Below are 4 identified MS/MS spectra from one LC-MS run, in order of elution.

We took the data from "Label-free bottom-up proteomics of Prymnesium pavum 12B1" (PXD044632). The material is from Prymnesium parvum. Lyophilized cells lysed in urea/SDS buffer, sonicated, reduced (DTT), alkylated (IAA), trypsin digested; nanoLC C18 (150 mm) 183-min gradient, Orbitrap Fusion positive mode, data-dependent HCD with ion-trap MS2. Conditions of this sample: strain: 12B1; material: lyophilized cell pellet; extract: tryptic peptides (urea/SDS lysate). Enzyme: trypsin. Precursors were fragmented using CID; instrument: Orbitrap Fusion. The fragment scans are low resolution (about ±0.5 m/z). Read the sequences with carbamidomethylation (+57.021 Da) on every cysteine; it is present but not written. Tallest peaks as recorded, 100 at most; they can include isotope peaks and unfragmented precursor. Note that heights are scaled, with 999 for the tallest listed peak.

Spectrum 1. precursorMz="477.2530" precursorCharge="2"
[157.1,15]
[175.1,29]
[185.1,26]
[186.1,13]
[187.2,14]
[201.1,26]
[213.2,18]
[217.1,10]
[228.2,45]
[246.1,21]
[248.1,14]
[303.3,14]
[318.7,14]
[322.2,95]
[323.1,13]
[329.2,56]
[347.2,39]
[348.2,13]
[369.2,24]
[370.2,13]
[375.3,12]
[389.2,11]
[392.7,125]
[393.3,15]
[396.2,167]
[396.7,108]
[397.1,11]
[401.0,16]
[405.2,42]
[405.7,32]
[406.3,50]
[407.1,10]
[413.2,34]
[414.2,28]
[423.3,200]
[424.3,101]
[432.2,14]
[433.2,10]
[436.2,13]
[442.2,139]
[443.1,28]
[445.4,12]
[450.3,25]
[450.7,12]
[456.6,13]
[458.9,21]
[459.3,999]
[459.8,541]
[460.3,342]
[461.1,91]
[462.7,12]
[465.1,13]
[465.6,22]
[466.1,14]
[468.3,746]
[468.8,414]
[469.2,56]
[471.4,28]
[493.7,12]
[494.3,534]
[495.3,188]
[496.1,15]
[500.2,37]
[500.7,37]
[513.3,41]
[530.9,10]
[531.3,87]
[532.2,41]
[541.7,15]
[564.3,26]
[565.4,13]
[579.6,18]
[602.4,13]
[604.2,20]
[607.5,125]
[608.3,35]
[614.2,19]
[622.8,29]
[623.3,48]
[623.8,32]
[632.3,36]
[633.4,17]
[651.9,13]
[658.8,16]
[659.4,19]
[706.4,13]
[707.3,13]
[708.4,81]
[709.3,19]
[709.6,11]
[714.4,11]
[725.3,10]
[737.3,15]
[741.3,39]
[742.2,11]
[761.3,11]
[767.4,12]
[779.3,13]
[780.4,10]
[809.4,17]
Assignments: 175.1 (y1) | 228.2 (b3-H2O) | 246.1 (b3) | 322.2 (y2) | 329.2 (b4-H2O) | 347.2 (b4) | 396.2 (y7-H2O²⁺) | 406.3 (y3-NH3) | 407.1 (y3-NH3 iso1) | 423.3 (y3) | 442.2 (b5-H2O) | 443.1 (b5-H2O iso1) | 468.3 (precursor-H2O²⁺) | 494.3 (y4) | 495.3 (y4 iso1) | 513.3 (b6-H2O) | 531.3 (b6) | 532.2 (b6 iso1) | 607.5 (y5) | 608.3 (y5 iso1) | 632.3 (b7) | 633.4 (b7 iso1) | 708.4 (y6) | 709.3 (y6 iso1)
Proposed sequence: GSTTLATFR - 0.99
Modifications: none
Matched intensity: 41%
Measured neutral mass: 952.491 Da

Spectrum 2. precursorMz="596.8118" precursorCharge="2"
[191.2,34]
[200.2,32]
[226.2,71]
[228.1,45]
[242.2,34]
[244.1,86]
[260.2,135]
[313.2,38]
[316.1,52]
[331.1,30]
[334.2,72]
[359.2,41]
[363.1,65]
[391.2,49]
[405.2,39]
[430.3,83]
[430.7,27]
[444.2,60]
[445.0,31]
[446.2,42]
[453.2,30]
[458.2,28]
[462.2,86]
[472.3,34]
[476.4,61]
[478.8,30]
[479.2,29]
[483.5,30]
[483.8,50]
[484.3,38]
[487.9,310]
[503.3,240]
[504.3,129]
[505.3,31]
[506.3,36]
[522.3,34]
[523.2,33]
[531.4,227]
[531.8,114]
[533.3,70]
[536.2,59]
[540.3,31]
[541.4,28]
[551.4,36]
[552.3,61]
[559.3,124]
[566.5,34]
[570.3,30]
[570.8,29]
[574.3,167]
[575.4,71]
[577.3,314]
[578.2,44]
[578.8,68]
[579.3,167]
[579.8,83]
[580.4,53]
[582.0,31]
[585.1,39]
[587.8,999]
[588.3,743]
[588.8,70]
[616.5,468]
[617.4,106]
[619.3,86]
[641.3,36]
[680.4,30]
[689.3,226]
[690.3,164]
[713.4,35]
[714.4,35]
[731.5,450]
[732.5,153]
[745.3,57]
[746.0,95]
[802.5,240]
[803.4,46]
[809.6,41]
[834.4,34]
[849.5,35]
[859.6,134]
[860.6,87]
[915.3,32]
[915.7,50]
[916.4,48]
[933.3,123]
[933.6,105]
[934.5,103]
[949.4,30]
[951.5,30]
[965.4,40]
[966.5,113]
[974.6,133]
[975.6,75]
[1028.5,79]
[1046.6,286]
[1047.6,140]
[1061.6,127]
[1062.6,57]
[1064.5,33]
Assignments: 191.2 (a2) | 242.2 (y2-H2O) | 260.2 (y2) | 316.1 (b3-H2O) | 334.2 (b3) | 359.2 (y3) | 430.3 (y8²⁺) | 444.2 (b4-H2O) | 462.2 (b4) | 487.9 (y9²⁺) | 503.3 (y5) | 531.4 (y10²⁺) | 559.3 (b5-H2O) | 577.3 (b5) | 578.2 (b5 iso1) | 587.8 (precursor-H2O²⁺) | 616.5 (y6) | 617.4 (y6 iso1) | 731.5 (y7) | 732.5 (y7 iso1) | 834.4 (b8) | 859.6 (y8) | 860.6 (y8 iso1) | 916.4 (b9-NH3) | 933.3 (b9) | 974.6 (y9) | 975.6 (y9 iso1) | 1028.5 (b10-H2O) | 1046.6 (b10) | 1047.6 (b10 iso1) | 1061.6 (y10) | 1062.6 (y10 iso1)
Proposed sequence: MSDKDLGSVIK - 0.99
Modifications: none
Matched intensity: 53%
Measured neutral mass: 1191.609 Da

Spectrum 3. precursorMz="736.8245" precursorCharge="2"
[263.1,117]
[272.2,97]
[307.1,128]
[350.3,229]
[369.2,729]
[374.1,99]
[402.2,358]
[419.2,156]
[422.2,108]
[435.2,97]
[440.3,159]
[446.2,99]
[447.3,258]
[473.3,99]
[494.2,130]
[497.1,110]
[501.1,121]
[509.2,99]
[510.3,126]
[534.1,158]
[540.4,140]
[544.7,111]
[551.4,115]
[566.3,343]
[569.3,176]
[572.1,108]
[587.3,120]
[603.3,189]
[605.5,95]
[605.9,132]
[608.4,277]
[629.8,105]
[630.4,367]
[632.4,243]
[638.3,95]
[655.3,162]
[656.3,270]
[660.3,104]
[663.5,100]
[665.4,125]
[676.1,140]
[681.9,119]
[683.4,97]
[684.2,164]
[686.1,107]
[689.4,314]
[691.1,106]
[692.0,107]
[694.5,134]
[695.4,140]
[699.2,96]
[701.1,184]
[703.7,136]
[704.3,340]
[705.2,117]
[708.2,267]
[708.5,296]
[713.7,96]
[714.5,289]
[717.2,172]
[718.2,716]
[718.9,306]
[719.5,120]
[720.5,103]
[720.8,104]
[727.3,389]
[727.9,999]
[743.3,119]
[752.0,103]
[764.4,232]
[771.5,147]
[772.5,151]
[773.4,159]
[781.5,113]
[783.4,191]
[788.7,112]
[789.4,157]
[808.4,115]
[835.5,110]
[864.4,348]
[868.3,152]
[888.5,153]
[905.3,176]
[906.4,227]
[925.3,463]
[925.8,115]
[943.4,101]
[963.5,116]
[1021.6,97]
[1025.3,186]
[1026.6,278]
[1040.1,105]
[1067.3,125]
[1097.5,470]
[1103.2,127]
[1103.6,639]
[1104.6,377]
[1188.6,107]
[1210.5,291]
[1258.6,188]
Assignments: 263.1 (b2) | 419.2 (a4 or y3-H2O) | 447.3 (b4) | 551.4 (y4) | 587.3 (b6-H2O) | 605.5 (b6) | 727.9 (precursor-H2O²⁺) | 781.5 (y6) | 789.4 (b8-H2O) | 868.3 (y7) | 925.3 (y8) | 1026.6 (y9) | 1097.5 (y10) | 1210.5 (y11)
Proposed sequence: MMIATGSDDNYVR - 0.99
Modifications: none
Matched intensity: 19%
Measured neutral mass: 1471.634 Da

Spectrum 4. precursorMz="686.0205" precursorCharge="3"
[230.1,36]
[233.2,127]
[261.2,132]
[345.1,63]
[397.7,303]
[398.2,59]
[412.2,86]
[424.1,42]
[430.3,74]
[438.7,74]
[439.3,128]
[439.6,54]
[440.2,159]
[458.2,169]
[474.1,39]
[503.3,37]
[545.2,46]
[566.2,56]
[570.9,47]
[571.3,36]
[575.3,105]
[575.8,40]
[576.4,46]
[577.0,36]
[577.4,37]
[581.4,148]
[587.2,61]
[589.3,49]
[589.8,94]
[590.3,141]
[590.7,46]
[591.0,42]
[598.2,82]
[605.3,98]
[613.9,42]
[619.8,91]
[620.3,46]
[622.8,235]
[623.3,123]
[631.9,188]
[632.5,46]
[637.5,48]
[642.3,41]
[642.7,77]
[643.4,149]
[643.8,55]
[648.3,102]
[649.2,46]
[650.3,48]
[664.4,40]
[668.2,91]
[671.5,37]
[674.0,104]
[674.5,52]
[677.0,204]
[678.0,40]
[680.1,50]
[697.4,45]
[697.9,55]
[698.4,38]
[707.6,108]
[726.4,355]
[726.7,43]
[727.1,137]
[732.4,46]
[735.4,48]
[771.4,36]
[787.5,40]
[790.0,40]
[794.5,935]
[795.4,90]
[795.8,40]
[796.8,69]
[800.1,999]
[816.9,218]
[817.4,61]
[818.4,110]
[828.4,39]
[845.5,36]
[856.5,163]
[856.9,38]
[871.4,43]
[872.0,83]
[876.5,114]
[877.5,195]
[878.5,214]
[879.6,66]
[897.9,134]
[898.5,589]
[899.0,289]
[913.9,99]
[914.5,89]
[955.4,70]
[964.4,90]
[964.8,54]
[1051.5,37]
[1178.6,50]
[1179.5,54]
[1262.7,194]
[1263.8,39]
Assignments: 230.1 (b3) | 345.1 (b4) | 397.7 (y7²⁺) | 440.2 (b5-H2O) | 458.2 (b5 or b9²⁺) | 575.3 (b11²⁺) | 581.4 (y5-NH3) | 598.2 (y5) | 605.3 (b6) | 619.8 (y11²⁺) | 622.8 (b12-H2O²⁺) | 631.9 (b12²⁺) | 697.4 (y6) | 697.9 (y12²⁺) | 726.4 (y13²⁺) | 794.5 (y7) | 795.4 (y7 iso1) | 800.1 (y14²⁺) | 818.4 (b8) | 856.5 (y15²⁺) | 913.9 (y16²⁺) | 964.4 (y17²⁺) | 1262.7 (b12) | 1263.8 (b12 iso1)
Proposed sequence: GATDIFGRPFSLPVNAEHK - 0.99
Modifications: none
Matched intensity: 44%
Measured neutral mass: 2055.040 Da